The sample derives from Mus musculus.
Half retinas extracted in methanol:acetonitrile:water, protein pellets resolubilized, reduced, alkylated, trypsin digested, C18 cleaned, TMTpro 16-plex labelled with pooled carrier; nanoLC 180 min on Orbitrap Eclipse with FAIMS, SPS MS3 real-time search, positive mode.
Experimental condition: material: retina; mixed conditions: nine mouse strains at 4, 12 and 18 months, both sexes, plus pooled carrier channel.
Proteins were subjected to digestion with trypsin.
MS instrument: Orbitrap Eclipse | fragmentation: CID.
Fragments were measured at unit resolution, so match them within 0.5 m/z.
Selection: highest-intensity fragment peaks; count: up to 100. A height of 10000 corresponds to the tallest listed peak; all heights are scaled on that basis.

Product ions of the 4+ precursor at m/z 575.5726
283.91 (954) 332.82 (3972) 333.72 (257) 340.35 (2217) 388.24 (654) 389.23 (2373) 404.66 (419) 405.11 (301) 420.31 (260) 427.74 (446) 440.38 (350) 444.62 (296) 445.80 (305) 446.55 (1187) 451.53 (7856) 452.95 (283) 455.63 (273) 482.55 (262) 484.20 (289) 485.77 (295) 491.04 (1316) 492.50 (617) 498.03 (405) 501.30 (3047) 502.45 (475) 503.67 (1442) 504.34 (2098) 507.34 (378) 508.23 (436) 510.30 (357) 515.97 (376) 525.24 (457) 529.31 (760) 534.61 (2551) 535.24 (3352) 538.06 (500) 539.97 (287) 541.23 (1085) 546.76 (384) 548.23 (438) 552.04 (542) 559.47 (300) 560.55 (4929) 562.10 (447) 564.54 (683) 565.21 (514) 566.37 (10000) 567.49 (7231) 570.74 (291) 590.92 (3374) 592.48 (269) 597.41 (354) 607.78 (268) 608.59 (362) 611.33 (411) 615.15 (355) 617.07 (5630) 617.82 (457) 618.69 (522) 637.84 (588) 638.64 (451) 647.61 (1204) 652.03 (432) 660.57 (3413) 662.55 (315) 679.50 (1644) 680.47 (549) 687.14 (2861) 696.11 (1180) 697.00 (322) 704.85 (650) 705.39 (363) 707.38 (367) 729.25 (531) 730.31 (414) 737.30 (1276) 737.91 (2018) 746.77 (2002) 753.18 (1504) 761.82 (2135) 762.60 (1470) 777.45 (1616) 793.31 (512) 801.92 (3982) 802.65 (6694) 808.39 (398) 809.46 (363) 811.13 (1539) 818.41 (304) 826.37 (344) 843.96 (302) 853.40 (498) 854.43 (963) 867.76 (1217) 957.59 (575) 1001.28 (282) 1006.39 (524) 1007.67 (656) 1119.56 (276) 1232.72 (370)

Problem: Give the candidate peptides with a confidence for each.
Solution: [TMTpro]-DFPLNDLLSATELDK[TMTpro] (99%)

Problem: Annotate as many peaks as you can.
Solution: 566.37 y2, 451.53 y1, 617.07 b8++, 560.55 b7++, 801.92 b12-H2O++, 332.82 b3++, 660.57 b9++, 590.92 y8++, 687.14 b10-H2O++, 534.61 y7++, 340.35 y3++, 761.82 y11++, 746.77 b11++, 679.50 y3, 777.45 b4, 811.13 b12++, 753.18 y11-H2O++, 491.04 y6++, 867.76 b13++, 647.61 y9++, 446.55 b5++ or y5-H2O++, 696.11 b10++ or y10-H2O++, 283.91 y2++, 680.47 y3 isotope, 1232.72 b8, 1119.56 b7, 420.31 b1

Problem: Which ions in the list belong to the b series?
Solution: b1, b3, b4, b7, b8, b9, b11, b12 and b13.

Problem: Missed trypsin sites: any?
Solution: None were missed.